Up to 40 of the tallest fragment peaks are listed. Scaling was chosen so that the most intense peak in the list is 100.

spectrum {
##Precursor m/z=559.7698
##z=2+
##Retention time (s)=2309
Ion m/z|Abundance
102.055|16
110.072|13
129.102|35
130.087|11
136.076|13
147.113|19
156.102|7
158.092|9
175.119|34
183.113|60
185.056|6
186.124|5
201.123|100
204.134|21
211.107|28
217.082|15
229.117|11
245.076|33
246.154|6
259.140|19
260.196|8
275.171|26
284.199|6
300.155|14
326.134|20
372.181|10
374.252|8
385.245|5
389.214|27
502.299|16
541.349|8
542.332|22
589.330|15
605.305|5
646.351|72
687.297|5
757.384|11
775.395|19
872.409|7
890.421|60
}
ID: EVDEGSLNAGK
Probability correct: 99%
Chemical formula: C45H75N13O20
Monoisotopic mass: 1117.5251 Da
Share of listed intensity explained: 69%
Bonds covered: 9 of 10
Species: Mus musculus
Observed mass: 1117.525 Da
Interpreted peaks: 102.06 -> a1, 129.10 -> y1-H2O, 130.09 -> y1-NH3, 147.11 -> y1, 186.12 -> y2-H2O, 201.12 -> a2, 204.13 -> y2, 211.11 -> b2-H2O, 217.08 -> int. DE-CO, 229.12 -> b2, 245.08 -> int. DE, 275.17 -> y3, 326.13 -> b3-H2O, 389.21 -> y4, 502.30 -> y5, 589.33 -> y6, 646.35 -> y7, 757.38 -> y8-H2O, 775.40 -> y8, 872.41 -> y9-H2O, 890.42 -> y9

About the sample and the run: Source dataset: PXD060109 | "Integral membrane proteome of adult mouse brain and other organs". Derived from Mus musculus. Experimental condition: genotype: wild type; material: intestine; extract: integral membrane fraction (carbonate-extracted); time: adult. Proteins were cut into peptides with trypsin.